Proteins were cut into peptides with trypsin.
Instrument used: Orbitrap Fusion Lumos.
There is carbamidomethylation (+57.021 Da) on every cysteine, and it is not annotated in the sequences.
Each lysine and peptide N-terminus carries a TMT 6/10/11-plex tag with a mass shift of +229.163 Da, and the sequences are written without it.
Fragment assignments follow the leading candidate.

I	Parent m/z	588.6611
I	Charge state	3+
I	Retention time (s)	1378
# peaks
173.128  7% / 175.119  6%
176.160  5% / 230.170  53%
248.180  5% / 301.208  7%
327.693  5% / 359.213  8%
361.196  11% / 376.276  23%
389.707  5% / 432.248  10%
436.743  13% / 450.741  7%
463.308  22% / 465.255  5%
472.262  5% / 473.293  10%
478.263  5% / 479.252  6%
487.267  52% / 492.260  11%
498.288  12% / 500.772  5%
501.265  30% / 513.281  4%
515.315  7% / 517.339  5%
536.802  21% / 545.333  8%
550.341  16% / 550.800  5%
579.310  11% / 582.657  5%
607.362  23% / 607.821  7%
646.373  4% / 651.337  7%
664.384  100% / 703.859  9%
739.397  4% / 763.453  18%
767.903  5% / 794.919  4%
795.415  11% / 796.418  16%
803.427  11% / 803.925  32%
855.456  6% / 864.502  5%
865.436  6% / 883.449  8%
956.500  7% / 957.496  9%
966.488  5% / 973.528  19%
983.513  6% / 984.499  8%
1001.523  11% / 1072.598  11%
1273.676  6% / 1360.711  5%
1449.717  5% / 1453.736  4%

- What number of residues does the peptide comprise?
  It contains 14 residues.

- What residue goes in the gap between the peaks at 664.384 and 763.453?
  gap=99.069; residue=valine (V); residue mass=99.068

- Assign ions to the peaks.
  664.384 -> y(5) | 230.170 -> tag ion | 501.265 -> b(8)^2+ | 376.276 -> y(1) | 607.362 -> y(4) | 463.308 -> y(2) | 973.528 -> a(8) | 763.453 -> y(6) | 796.418 -> b(6)-17 | 550.341 -> y(3) | 498.288 -> b(2)-17 | 1001.523 -> b(8) | 579.310 -> b(10)^2+ | 492.260 -> b(8)-18^2+ | 883.449 -> b(7)-17 | 984.499 -> b(8)-17 | 359.213 -> b(1) | 515.315 -> b(2) | 450.741 -> b(7)^2+ | 651.337 -> b(12)^2+ | 607.821 -> b(11)^2+ | 983.513 -> b(8)-18 | 550.800 -> b(9)^2+ | 864.502 -> y(7) | 582.657 -> precursor-18^3+ | 739.397 -> b(5)-17 | 646.373 -> y(5)-18

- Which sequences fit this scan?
  1. ERPSGGSTVGGSSK [99%]

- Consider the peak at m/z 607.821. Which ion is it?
  Assignment for m/z 607.821: b(11)^2+, i.e. the first 11 residues (ERPSGGSTVGG), charge 2+.

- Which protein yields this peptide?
  Peptidyl-prolyl cis-trans isomerase NIMA-interacting 1 (Pin1, Q9QUR7), residues 35 to 48.

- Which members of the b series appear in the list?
  b1, b2, b7, b8, b9, b10, b11 and b12.